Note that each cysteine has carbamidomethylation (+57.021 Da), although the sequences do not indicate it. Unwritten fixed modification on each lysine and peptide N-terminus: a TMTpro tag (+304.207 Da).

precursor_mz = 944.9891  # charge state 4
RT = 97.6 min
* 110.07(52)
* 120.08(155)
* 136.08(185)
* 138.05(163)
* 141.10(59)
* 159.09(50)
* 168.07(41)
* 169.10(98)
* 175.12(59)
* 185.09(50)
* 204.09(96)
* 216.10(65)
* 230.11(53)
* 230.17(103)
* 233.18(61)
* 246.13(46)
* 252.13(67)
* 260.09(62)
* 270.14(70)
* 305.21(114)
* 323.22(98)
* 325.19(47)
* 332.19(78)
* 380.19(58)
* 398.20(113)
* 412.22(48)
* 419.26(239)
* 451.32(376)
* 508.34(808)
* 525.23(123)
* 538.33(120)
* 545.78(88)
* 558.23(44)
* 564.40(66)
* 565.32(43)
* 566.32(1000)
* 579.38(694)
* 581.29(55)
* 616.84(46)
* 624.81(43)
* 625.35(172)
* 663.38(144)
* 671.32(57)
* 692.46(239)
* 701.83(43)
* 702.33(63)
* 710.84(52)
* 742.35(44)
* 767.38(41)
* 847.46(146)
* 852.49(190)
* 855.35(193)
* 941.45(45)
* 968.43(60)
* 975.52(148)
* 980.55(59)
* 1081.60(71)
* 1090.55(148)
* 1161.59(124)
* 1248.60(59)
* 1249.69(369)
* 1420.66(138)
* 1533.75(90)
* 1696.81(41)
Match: NFPPSQDASGDLYTTSSQLTLPATQCLAGK - near certain
Mods: only the fixed ones; Molecular formula: C152[13C]14H264N38[15N]4O55S; Share of listed intensity explained: 78%; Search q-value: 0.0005; Species: Homo sapiens; Observed mass: 3775.927 Da; Order not fixed by the main ion series: P4-S5, G10-D11, T14-L21, P22-A23
Labelled peaks:
- 451.32: y1
- 508.34: y2
- 579.38: y3
- 692.46: y4
- 852.49: y5
- 980.55: y6
- 1081.60: y7
- 1249.69: y9
- 625.35: y9 2+
- 419.26: b1
- 566.32: b2
- 663.38: b3
- 847.46: b5
- 975.52: b6
- 1090.55: b7
- 1161.59: b8
- 1248.60: b9
- 1420.66: b11
- 1533.75: b12
- 1696.81: b13
- 538.33: a2
- 141.10: internal PA-CO
- 169.10: internal PA
- 185.09: internal PS
- 216.10: internal SQ
- 230.11: internal TQ
- 252.13: internal PAT-H2O
- 260.09: internal SGD
- 270.14: internal PAT
- 398.20: internal PATQ
- 525.23: internal PPSQD
- 558.23: internal PATQC
- 671.32: internal PATQCL
- 120.08: imm(F)
- 136.08: imm(Y)
- 305.21: cleaved tag

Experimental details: Organism: Homo sapiens. The peptides come from proteins digested with trypsin. Fragmentation was carried out by HCD, with Orbitrap Exploris 480 as the instrument.